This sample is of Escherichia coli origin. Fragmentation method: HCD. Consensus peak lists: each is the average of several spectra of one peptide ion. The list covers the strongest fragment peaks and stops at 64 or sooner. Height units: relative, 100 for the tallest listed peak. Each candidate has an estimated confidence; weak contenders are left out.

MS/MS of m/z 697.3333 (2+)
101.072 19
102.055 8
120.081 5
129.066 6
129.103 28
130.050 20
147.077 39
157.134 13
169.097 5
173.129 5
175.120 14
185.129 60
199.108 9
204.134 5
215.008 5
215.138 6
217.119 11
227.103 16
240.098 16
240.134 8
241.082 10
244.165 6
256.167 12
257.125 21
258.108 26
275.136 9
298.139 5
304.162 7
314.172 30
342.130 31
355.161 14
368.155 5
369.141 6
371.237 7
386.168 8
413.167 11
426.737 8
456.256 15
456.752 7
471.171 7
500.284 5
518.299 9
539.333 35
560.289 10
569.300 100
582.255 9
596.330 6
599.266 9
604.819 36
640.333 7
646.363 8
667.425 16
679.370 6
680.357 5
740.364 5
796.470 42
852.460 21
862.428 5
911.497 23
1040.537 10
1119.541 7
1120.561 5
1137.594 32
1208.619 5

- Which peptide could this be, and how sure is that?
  {"IEKFQSEEQQQ": "very strong"}

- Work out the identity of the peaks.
  101.072 is imm. Q, 102.055 is imm. E, 120.081 is imm. F, 129.066 is y1-H2O, 130.050 is y1-NH3, 147.077 is y1, 215.138 is a2, 257.125 is y2-H2O, 258.108 is y2-NH3, 275.136 is y2, 371.237 is b3, 386.168 is y3-NH3, 500.284 is b4-H2O, 518.299 is b4, 646.363 is b5, 862.428 is b7, 1119.541 is b9, 1120.561 is b9 iso1

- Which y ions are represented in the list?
  y1 and y2.

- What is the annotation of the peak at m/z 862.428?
  m/z 862.428 is labelled b7, which refers to the first 7 residues (IEKFQSE), charge 1+.